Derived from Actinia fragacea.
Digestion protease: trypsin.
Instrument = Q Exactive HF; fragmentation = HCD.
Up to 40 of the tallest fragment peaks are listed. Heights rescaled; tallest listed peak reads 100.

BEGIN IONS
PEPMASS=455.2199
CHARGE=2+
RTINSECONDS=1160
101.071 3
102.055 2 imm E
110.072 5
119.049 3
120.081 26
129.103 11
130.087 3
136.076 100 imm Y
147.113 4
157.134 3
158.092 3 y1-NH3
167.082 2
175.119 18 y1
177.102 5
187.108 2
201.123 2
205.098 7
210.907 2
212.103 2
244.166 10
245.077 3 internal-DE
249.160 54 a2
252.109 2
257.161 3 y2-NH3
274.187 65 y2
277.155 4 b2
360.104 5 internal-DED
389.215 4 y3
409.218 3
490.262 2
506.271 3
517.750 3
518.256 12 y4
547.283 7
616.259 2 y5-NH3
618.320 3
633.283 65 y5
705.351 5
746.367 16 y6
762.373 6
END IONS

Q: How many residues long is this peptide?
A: Residue count: 7.

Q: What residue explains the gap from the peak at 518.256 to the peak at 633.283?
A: The residue mass of aspartate (D) is 115.027, which matches the gap of 115.027.

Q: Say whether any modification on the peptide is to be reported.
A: No, nothing to report.

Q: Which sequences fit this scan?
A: YIDEDVR
Confidence in the match: 99%

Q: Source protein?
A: Uncharacterized protein LOC116291117 (LOC116291117, A0A6P8HCD2, Actinia tenebrosa), residues 1177 to 1183.